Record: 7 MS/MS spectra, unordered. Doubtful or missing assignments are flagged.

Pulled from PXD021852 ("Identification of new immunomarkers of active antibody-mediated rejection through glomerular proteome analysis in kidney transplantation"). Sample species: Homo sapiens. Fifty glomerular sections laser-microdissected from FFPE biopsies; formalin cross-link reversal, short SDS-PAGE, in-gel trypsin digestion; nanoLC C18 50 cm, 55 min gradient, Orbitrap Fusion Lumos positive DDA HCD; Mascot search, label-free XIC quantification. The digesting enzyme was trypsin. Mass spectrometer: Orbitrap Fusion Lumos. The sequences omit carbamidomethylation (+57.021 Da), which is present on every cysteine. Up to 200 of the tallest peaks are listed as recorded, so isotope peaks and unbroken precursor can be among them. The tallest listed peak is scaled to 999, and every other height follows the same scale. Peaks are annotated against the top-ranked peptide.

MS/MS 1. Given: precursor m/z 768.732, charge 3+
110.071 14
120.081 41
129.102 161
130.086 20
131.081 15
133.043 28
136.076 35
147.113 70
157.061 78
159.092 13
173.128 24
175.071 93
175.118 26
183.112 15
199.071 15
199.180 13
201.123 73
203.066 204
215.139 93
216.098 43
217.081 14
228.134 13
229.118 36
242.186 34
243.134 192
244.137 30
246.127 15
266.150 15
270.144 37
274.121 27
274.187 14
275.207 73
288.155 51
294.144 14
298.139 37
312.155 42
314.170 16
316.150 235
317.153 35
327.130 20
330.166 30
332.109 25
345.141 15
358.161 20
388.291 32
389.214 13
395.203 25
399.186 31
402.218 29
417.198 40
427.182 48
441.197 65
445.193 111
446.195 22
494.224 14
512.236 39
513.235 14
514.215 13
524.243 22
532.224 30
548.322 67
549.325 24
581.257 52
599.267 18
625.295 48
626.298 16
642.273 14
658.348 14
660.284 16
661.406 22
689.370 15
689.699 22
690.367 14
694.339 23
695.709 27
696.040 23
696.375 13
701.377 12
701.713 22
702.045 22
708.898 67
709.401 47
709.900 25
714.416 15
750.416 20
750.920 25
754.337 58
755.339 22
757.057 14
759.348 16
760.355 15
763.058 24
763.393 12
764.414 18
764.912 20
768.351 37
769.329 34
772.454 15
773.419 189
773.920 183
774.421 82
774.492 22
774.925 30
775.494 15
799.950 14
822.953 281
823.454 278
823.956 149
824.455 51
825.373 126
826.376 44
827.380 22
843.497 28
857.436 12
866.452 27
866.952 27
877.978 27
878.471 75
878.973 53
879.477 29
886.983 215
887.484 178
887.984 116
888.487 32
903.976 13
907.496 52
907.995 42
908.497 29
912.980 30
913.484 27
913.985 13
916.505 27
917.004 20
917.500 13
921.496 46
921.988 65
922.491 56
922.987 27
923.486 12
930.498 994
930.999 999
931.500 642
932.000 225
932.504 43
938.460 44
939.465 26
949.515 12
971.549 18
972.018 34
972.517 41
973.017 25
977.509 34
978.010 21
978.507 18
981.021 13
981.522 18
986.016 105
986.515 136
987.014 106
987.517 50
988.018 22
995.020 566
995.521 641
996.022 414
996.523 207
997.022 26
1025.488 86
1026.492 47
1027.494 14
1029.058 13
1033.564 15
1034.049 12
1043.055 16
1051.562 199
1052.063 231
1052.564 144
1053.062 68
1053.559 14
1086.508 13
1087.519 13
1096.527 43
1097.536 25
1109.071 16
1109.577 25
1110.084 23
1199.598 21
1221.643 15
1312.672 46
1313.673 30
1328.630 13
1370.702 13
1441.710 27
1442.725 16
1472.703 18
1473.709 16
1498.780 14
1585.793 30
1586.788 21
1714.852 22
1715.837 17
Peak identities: 129.102 [y1-18]; 130.086 [y1-17]; 133.043 [immonium C(cam)]; 147.113 [y1]; 175.071 [a2]; 199.071 [int ES-18]; 201.123 [int DL-28]; 203.066 [b2]; 215.139 [int LE-28]; 216.098 [int SQ]; 217.081 [int ES]; 228.134 [int QV]; 229.118 [int DL]; 242.186 [int LK]; 243.134 [int LE]; 244.137 [int LE isotope]; 246.127 [int IC-28]; 266.150 [y4-17^2]; 274.121 [int IC]; 275.207 [y2]; 288.155 [a3]; 298.139 [b3-18]; 312.155 [int LES-18]; 316.150 [b3]; 317.153 [b3 isotope]; 327.130 [int ESQ-18]; 330.166 [int LES]; 345.141 [int ESQ]; 358.161 [int DLE]; 388.291 [y3]; 402.218 [int CLK]; 417.198 [a4]; 427.182 [b4-18]; 445.193 [b4]; 446.195 [b4 isotope]; 514.215 [b5-18]; 532.224 [b5]; 548.322 [y4]; 549.325 [y4 isotope]; 642.273 [b6-18]; 660.284 [b6]; 661.406 [y5]; 701.377 [y17^3]; 701.713 [y17^3 isotope]; 702.045 [y17^3 2nd isotope]; 708.898 [y11^2]; 709.401 [y11^2 isotope]; 709.900 [y11^2 2nd isotope]; 759.348 [b7]; 760.355 [b7 isotope]; 763.058 [precursor-17^3]; 763.393 [precursor-17^3 isotope]; 764.414 [y12-18^2]; 764.912 [y12-17^2]; 773.419 [y12^2]; 773.920 [y12^2 isotope]; 774.421 [y12^2 2nd isotope]; 774.492 [y6]; 774.925 [y12^2 3rd isotope]; 775.494 [y6 isotope]; 822.953 [y13^2]; 823.454 [y13^2 isotope]; 823.956 [y13^2 2nd isotope]; 824.455 [y13^2 3rd isotope]; 877.978 [y14-18^2]; 878.471 [y14-17^2]; 878.973 [y14-17^2 isotope]; 879.477 [y14-17^2 2nd isotope]; 886.983 [y14^2]; 887.484 [y14^2 isotope]; 887.984 [y14^2 2nd isotope]; 888.487 [y14^2 3rd isotope]; 921.496 [y15-18^2]; 921.988 [y15-17^2]; 922.491 [y15-17^2 isotope]; 922.987 [y15-17^2 2nd isotope]; 923.486 [y15-17^2 3rd isotope]; 930.498 [y15^2]; 930.999 [y15^2 isotope]; 931.500 [y15^2 2nd isotope]; 932.000 [y15^2 3rd isotope]; 986.016 [y16-18^2]; 986.515 [y16-18^2 isotope]; 987.014 [y16-18^2 2nd isotope]; 987.517 [y16-18^2 3rd isotope]; 995.020 [y16^2]; 995.521 [y16^2 isotope]; 996.022 [y16^2 2nd isotope]; 996.523 [y16^2 3rd isotope]; 1043.055 [y17-17^2]; 1051.562 [y17^2]; 1052.063 [y17^2 isotope]; 1052.564 [y17^2 2nd isotope]; 1053.062 [y17^2 3rd isotope]; 1109.071 [y18^2]; 1109.577 [y18^2 isotope]; 1110.084 [y18^2 2nd isotope]
Possible identities:
- SDLESQVES[Formyl]LREELICLKK 85%

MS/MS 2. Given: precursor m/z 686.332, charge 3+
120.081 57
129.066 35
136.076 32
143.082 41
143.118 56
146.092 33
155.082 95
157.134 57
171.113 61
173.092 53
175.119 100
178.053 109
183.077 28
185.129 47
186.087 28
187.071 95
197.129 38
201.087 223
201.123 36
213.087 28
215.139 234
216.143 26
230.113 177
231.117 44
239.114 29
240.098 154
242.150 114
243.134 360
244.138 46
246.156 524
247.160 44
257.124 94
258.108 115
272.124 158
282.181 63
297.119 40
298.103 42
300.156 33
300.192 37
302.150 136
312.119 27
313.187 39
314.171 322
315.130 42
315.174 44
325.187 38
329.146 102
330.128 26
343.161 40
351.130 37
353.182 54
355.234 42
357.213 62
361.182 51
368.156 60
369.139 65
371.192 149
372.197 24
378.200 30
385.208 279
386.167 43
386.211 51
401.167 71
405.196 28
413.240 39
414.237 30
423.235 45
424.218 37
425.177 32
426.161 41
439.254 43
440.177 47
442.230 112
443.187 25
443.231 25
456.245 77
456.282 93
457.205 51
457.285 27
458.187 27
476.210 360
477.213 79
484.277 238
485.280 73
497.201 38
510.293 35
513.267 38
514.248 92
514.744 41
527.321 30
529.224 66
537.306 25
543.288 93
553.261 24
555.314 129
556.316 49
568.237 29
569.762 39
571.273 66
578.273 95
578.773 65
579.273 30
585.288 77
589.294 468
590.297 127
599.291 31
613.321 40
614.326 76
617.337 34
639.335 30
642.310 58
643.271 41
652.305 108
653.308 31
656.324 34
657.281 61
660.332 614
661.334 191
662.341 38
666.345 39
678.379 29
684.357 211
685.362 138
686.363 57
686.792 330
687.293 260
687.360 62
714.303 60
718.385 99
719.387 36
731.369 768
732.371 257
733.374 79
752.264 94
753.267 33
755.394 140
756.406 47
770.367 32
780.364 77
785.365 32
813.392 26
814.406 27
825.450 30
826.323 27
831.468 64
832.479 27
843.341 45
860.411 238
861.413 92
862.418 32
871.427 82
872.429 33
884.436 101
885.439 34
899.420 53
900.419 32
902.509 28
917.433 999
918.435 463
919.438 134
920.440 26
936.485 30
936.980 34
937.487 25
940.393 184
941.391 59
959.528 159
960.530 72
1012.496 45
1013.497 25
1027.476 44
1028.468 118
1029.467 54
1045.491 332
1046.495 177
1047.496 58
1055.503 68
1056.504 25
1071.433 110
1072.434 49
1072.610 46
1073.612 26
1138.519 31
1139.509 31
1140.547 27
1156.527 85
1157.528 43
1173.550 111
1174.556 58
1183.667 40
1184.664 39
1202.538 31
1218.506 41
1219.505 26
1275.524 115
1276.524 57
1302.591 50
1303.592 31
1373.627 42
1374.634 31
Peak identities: 143.082 [int AA]; 143.118 [int AV-28]; 157.134 [int AL-28]; 171.113 [int AV]; 173.092 [int EA-28]; 175.119 [y1]; 183.077 [int EA-18]; 185.129 [int AL]; 186.087 [int QG]; 187.071 [int GE]; 201.087 [int EA]; 215.139 [a2]; 216.143 [a2 isotope]; 230.113 [int EQ-28]; 231.117 [int EQ-28 isotope]; 240.098 [int EQ-18]; 242.150 [int AAV]; 243.134 [b2]; 244.138 [b2 isotope]; 246.156 [y2]; 247.160 [y2 isotope]; 257.124 [int QQ]; 258.108 [int EQ]; 272.124 [int EAA]; 297.119 [int QGE-18]; 300.156 [int VAE]; 312.119 [int EAE-18]; 313.187 [int AAVA]; 314.171 [b3]; 315.130 [int QGE]; 315.174 [b3 isotope]; 329.146 [int AEQ]; 330.128 [int EAE]; 357.213 [a4]; 361.182 [y3]; 368.156 [int EQQ-18]; 371.192 [int EAAV]; 372.197 [int EAAV isotope]; 385.208 [b4]; 386.167 [int EQQ]; 386.211 [b4 isotope]; 401.167 [int AEAE]; 443.187 [int EQQG]; 456.282 [a5]; 457.205 [int AEQQ]; 457.285 [a5 isotope]; 458.187 [int EAEQ]; 476.210 [y4]; 477.213 [y4 isotope]; 484.277 [b5]; 485.280 [b5 isotope]; 514.248 [y10-18^2]; 527.321 [a6]; 537.306 [b6-18]; 555.314 [b6]; 556.316 [b6 isotope]; 578.273 [y11-18^2]; 578.773 [y11-18^2 isotope]; 579.273 [y11-18^2 2nd isotope]; 589.294 [y5]; 590.297 [y5 isotope]; 660.332 [y6]; 661.334 [y6 isotope]; 662.341 [y6 2nd isotope]; 666.345 [b7-18]; 684.357 [b7]; 685.362 [b7 isotope]; 686.363 [b7 2nd isotope]; 731.369 [y7]; 732.371 [y7 isotope]; 733.374 [y7 2nd isotope]; 755.394 [b8]; 860.411 [y8]; 861.413 [y8 isotope]; 862.418 [y8 2nd isotope]; 884.436 [b9]; 885.439 [b9 isotope]; 899.420 [y9-18]; 900.419 [y9-18 isotope]; 917.433 [y9]; 918.435 [y9 isotope]; 919.438 [y9 2nd isotope]; 920.440 [y9 3rd isotope]; 1012.496 [b10]; 1013.497 [b10 isotope]; 1027.476 [y10-18]; 1028.468 [y10-17]; 1029.467 [y10-17 isotope]; 1045.491 [y10]; 1046.495 [y10 isotope]; 1047.496 [y10 2nd isotope]; 1140.547 [b11]; 1156.527 [y11-17]; 1157.528 [y11-17 isotope]; 1173.550 [y11]; 1174.556 [y11 isotope]; 1302.591 [y12]; 1303.592 [y12 isotope]; 1373.627 [y13]; 1374.634 [y13 isotope]
Possible identities:
- LEAAVAEAEQQGEAALS[Formyl]DAR 90%

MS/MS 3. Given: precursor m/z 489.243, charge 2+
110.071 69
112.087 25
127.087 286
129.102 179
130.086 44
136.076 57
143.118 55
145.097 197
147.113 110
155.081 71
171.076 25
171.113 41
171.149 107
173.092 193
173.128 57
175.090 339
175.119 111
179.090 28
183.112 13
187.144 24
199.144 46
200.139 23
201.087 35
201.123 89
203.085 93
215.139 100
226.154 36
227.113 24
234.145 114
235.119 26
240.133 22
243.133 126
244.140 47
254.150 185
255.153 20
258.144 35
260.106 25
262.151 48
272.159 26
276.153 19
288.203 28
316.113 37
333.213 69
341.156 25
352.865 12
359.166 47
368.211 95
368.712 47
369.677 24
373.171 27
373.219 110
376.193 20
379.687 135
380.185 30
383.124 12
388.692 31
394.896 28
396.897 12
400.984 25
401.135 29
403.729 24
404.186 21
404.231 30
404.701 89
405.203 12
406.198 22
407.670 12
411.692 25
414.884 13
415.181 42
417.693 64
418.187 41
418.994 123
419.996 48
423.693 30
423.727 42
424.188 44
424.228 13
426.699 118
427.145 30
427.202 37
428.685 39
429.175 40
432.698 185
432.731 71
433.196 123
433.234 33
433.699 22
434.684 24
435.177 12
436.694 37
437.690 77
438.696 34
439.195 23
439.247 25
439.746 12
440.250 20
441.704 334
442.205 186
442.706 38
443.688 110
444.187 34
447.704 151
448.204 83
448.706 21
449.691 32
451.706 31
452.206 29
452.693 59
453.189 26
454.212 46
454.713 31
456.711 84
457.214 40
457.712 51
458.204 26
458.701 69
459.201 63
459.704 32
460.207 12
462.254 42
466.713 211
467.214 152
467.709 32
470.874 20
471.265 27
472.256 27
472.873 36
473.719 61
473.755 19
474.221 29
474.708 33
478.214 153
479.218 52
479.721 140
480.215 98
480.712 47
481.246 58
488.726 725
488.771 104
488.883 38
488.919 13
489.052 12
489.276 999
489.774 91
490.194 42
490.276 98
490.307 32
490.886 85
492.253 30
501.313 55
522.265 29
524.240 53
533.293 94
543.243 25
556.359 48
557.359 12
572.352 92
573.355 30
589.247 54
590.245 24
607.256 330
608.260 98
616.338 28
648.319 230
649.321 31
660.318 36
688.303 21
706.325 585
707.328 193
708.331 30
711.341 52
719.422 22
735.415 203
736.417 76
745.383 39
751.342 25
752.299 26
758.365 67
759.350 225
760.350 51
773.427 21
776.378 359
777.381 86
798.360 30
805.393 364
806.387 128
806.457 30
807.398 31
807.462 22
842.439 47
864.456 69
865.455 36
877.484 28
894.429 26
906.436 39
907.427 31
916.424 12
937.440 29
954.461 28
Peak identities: 129.102 [y1-18]; 130.086 [y1-17]; 145.097 [a2]; 147.113 [y1]; 155.081 [b2-18]; 173.092 [b2]; 254.150 [b3-18]; 255.153 [b3-18 isotope]; 258.144 [y2-18]; 272.159 [b3]; 276.153 [y2]; 373.171 [y3-18]; 460.207 [y4-18]; 478.214 [y4]; 479.218 [y4 isotope]; 589.247 [y5-18]; 590.245 [y5-18 isotope]; 607.256 [y5]; 608.260 [y5 isotope]; 706.325 [y6]; 707.328 [y6 isotope]; 708.331 [y6 2nd isotope]; 805.393 [y7]; 906.436 [y8]
Possible identities:
- ATVVESS[Formyl]EK 45%
- ATVVES[Formyl]SEK 45%

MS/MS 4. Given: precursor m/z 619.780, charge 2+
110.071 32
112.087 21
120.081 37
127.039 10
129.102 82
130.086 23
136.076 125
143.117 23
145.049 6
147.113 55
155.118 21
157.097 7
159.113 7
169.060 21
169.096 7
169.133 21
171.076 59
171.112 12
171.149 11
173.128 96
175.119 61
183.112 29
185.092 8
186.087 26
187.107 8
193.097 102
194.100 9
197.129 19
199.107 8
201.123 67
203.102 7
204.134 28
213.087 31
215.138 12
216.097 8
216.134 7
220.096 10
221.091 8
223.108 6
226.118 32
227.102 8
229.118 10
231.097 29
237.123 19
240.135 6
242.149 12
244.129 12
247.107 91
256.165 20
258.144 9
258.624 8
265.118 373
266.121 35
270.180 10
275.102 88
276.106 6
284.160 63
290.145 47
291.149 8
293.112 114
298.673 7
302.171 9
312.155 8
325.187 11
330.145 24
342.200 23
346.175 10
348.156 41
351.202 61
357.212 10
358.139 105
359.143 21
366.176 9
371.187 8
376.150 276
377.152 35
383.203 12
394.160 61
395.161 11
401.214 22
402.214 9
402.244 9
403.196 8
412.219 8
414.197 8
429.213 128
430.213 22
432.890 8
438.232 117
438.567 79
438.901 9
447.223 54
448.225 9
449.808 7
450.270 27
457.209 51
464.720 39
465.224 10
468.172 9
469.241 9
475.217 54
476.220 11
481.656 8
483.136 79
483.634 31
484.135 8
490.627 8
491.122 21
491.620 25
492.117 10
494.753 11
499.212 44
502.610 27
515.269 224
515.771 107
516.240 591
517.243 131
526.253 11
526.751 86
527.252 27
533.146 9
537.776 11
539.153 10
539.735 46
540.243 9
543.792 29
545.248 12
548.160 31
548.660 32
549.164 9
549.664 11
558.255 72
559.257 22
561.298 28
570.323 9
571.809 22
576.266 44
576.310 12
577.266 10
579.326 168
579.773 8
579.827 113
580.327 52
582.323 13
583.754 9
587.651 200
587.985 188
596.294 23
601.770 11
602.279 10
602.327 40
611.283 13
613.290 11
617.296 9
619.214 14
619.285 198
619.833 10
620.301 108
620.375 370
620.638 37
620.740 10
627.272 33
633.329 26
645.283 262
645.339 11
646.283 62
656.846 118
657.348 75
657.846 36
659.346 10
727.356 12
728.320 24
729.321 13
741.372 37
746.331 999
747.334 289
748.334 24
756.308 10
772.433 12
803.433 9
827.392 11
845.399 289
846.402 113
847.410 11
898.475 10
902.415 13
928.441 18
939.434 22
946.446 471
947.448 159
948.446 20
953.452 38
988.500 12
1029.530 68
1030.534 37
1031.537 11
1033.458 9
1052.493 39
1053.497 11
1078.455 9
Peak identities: 112.087 [immonium R-17]; 136.076 [immonium Y]; 173.128 [int TV-28]; 183.112 [int TV-18]; 199.107 [int EP-28]; 201.123 [int TV]; 203.102 [int TE-28]; 213.087 [int TE-18]; 227.102 [int EP]; 231.097 [int TE]; 265.118 [a2]; 266.121 [a2 isotope]; 275.102 [b2-18]; 276.106 [b2-18 isotope]; 284.160 [int TVT-18]; 290.145 [y2]; 291.149 [y2 isotope]; 293.112 [b2]; 302.171 [int TVT]; 376.150 [b3-18]; 377.152 [b3-18 isotope]; 383.203 [int PER]; 394.160 [b3]; 395.161 [b3 isotope]; 414.197 [y7-18^2]; 464.720 [y8-18^2]; 465.224 [y8-18^2 isotope]; 475.217 [b4-18]; 476.220 [b4-18 isotope]; 499.212 [y4-17]; 516.240 [y4]; 517.243 [y4 isotope]; 576.266 [b5-18]; 577.266 [b5-18 isotope]; 627.272 [y5-18]; 645.283 [y5]; 646.283 [y5 isotope]; 728.320 [y6-18]; 729.321 [y6-18 isotope]; 746.331 [y6]; 747.334 [y6 isotope]; 748.334 [y6 2nd isotope]; 827.392 [y7-18]; 845.399 [y7]; 846.402 [y7 isotope]; 847.410 [y7 2nd isotope]; 928.441 [y8-18]; 946.446 [y8]; 947.448 [y8 isotope]; 948.446 [y8 2nd isotope]
Possible identities:
- EYTVTEPERD 99%

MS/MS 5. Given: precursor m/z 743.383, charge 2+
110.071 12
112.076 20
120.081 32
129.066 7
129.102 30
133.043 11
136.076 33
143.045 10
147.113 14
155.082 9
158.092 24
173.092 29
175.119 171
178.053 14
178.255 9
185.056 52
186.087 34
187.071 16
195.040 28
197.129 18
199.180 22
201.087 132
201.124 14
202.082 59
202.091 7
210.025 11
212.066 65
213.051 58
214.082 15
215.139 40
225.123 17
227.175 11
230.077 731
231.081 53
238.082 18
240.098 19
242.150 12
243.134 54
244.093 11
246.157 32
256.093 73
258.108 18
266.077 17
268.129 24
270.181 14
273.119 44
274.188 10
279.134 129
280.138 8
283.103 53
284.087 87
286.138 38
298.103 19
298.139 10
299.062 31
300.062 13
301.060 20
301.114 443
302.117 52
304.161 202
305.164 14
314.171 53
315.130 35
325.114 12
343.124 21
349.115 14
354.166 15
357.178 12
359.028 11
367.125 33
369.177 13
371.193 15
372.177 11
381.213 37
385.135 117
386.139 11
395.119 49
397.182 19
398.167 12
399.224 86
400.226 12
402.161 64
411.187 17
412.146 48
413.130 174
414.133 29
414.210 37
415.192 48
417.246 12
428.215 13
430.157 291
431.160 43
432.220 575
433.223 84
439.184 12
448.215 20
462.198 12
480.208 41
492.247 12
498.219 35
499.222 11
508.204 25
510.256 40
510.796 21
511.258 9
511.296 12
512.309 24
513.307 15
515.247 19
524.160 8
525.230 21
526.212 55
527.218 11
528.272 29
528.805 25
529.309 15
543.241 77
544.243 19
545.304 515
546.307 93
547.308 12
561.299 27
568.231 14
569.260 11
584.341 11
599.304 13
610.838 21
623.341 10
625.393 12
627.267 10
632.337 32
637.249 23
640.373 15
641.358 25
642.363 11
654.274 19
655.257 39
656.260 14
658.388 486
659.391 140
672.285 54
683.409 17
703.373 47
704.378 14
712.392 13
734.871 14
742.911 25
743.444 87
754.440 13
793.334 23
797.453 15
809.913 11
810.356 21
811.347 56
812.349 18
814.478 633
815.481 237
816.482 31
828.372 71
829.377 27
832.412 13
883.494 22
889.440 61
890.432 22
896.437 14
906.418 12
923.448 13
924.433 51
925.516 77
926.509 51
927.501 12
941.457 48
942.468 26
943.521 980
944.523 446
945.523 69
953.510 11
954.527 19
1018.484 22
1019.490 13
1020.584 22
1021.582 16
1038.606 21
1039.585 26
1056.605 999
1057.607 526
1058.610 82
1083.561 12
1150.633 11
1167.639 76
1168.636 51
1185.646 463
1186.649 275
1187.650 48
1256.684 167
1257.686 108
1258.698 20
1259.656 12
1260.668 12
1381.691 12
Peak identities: 158.092 [y1-17]; 173.092 [int AE-28]; 175.119 [y1]; 186.087 [int NA]; 199.180 [int LI-28]; 201.087 [int AE]; 202.082 [a2]; 202.091 [int AE isotope]; 212.066 [b2-18]; 213.051 [b2-17]; 215.139 [int EL-28]; 225.123 [int EL-18]; 227.175 [int LI]; 230.077 [b2]; 231.081 [b2 isotope]; 240.098 [int QE-18]; 242.150 [int IQ]; 243.134 [int EL]; 258.108 [int QE]; 268.129 [int EK[Formyl]-18]; 270.181 [int K[Formyl]L]; 273.119 [a3]; 283.103 [b3-18]; 284.087 [b3-17]; 286.138 [int EK[Formyl]]; 301.114 [b3]; 302.117 [b3 isotope]; 304.161 [y2]; 305.164 [y2 isotope]; 314.171 [int AEL]; 315.130 [int NAE]; 354.166 [int ELE-18]; 371.193 [int IQE]; 372.177 [int ELE]; 381.213 [int LEK[Formyl]-18]; 399.224 [int LEK[Formyl]]; 400.226 [int LEK[Formyl] isotope]; 402.161 [a4]; 412.146 [b4-18]; 413.130 [b4-17]; 414.133 [b4-17 isotope]; 414.210 [y3-18]; 415.192 [y3-17]; 428.215 [int NAEL]; 430.157 [b4]; 431.160 [b4 isotope]; 432.220 [y3]; 433.223 [y3 isotope]; 512.309 [int LEK[Formyl]L]; 515.247 [a5]; 525.230 [b5-18]; 526.212 [b5-17]; 527.218 [b5-17 isotope]; 528.272 [y4-17]; 528.805 [y8^2]; 529.309 [y8^2 isotope]; 543.241 [b5]; 544.243 [b5 isotope]; 545.304 [y4]; 546.307 [y4 isotope]; 547.308 [y4 2nd isotope]; 640.373 [y5-18]; 641.358 [y5-17]; 642.363 [y5-17 isotope]; 654.274 [b6-18]; 655.257 [b6-17]; 656.260 [b6-17 isotope]; 658.388 [y5]; 659.391 [y5 isotope]; 672.285 [b6]; 734.871 [precursor-17^2]; 797.453 [y6-17]; 810.356 [b7-18]; 811.347 [b7-17]; 812.349 [b7-17 isotope]; 814.478 [y6]; 815.481 [y6 isotope]; 816.482 [y6 2nd isotope]; 828.372 [b7]; 829.377 [b7 isotope]; 923.448 [b8-18]; 924.433 [b8-17]; 925.516 [y7-18]; 941.457 [b8]; 942.468 [b8 isotope]; 943.521 [y7]; 944.523 [y7 isotope]; 945.523 [y7 2nd isotope]; 1039.585 [y8-17]; 1056.605 [y8]; 1057.607 [y8 isotope]; 1058.610 [y8 2nd isotope]; 1167.639 [y9-18]; 1168.636 [y9-18 isotope]; 1185.646 [y9]; 1186.649 [y9 isotope]; 1187.650 [y9 2nd isotope]; 1256.684 [y10]; 1257.686 [y10 isotope]; 1258.698 [y10 2nd isotope]
Possible identities:
- DNAELEK[Formyl]LIQER 90%

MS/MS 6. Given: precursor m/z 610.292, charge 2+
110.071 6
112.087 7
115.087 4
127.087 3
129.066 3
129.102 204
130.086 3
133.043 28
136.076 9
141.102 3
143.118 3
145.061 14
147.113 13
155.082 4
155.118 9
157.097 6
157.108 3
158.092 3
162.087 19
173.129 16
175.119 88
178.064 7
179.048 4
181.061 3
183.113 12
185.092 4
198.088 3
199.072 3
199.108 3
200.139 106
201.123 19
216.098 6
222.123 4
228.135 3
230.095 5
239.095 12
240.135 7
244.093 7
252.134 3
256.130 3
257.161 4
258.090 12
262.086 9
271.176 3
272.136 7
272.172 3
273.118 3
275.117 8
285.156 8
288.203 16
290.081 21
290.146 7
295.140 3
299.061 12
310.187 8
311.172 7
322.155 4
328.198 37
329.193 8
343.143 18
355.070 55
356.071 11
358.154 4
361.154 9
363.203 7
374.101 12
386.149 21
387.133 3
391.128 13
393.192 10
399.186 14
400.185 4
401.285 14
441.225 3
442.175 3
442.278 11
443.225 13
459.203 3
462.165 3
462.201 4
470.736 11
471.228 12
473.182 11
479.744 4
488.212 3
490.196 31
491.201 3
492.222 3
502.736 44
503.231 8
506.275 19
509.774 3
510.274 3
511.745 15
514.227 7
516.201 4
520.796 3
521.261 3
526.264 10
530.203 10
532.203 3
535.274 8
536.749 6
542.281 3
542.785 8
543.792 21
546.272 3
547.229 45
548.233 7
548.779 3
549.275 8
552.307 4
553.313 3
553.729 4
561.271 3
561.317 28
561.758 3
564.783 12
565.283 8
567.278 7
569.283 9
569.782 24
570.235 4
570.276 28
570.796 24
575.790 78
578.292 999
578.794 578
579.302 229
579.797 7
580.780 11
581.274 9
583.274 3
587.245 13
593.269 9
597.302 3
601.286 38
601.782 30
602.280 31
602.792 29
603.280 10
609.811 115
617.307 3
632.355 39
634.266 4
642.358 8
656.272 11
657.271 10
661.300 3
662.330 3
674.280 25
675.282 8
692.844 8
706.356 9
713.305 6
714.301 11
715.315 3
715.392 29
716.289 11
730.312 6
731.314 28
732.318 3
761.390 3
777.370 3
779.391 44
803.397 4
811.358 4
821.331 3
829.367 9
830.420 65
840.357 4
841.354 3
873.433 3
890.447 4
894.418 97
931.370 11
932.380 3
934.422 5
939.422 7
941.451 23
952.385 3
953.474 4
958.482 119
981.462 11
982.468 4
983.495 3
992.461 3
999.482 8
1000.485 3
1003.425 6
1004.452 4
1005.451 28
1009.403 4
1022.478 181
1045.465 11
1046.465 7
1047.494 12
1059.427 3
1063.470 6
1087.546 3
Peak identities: no assignments
Possible identities: not identified

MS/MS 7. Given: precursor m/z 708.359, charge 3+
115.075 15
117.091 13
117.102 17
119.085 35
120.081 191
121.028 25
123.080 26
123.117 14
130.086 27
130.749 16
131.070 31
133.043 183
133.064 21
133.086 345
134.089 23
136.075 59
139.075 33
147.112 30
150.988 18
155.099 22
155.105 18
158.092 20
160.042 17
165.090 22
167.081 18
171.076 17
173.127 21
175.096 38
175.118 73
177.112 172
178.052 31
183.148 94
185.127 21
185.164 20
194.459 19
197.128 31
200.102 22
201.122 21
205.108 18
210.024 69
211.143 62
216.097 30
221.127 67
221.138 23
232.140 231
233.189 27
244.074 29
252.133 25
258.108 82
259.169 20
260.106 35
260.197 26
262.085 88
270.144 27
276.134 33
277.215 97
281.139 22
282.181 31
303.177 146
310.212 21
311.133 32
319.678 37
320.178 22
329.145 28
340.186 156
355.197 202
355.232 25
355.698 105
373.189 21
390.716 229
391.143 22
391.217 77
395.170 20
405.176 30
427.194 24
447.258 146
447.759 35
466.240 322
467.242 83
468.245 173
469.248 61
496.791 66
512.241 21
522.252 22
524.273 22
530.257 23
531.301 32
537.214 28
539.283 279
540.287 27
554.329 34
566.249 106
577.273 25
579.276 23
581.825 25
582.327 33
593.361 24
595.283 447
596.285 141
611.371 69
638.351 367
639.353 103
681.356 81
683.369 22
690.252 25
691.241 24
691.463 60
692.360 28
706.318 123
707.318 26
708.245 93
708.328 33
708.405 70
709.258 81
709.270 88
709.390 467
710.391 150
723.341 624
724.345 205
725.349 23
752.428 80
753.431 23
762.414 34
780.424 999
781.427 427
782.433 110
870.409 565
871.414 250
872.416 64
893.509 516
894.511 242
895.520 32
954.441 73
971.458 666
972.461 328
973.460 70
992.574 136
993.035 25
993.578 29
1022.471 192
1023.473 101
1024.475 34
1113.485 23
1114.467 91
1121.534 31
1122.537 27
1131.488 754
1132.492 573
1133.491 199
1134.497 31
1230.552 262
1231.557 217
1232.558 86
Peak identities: 120.081 [immonium F]; 133.043 [immonium C(cam)]; 136.075 [immonium Y]; 158.092 [y1-17]; 175.118 [y1]; 183.148 [a2]; 185.127 [int AI]; 200.102 [int QA]; 211.143 [b2]; 232.140 [y2]; 244.074 [int CT-18]; 258.108 [int EQ]; 260.106 [int VC]; 262.085 [int CT]; 276.134 [int FQ]; 303.177 [y3]; 311.133 [int EQA-18]; 329.145 [int EQA]; 340.186 [b3]; 355.232 [int VAAI]; 373.189 [int IVC]; 405.176 [int FQE]; 427.194 [y7-17^2]; 466.240 [y4]; 467.242 [y4 isotope]; 468.245 [b4]; 469.248 [b4 isotope]; 522.252 [b5-17]; 537.214 [int CTFQ]; 539.283 [b5]; 540.287 [b5 isotope]; 566.249 [y9^2]; 577.273 [y5-18]; 595.283 [y5]; 596.285 [y5 isotope]; 638.351 [b6]; 639.353 [b6 isotope]; 692.360 [b7-17]; 706.318 [y6-17]; 707.318 [y6-17 isotope]; 723.341 [y6]; 724.345 [y6 isotope]; 725.349 [y6 2nd isotope]; 752.428 [a8]; 753.431 [a8 isotope]; 762.414 [b8-18]; 780.424 [b8]; 781.427 [b8 isotope]; 782.433 [b8 2nd isotope]; 870.409 [y7]; 871.414 [y7 isotope]; 872.416 [y7 2nd isotope]; 893.509 [b9]; 894.511 [b9 isotope]; 895.520 [b9 2nd isotope]; 971.458 [y8]; 972.461 [y8 isotope]; 973.460 [y8 2nd isotope]; 992.574 [b10]; 993.578 [b10 isotope]; 1113.485 [y9-18]; 1114.467 [y9-17]; 1131.488 [y9]; 1132.492 [y9 isotope]; 1133.491 [y9 2nd isotope]; 1134.497 [y9 3rd isotope]; 1230.552 [y10]; 1231.557 [y10 isotope]; 1232.558 [y10 2nd isotope]
Possible identities:
- PLEQAVAAIVCTFQEYAGR 99%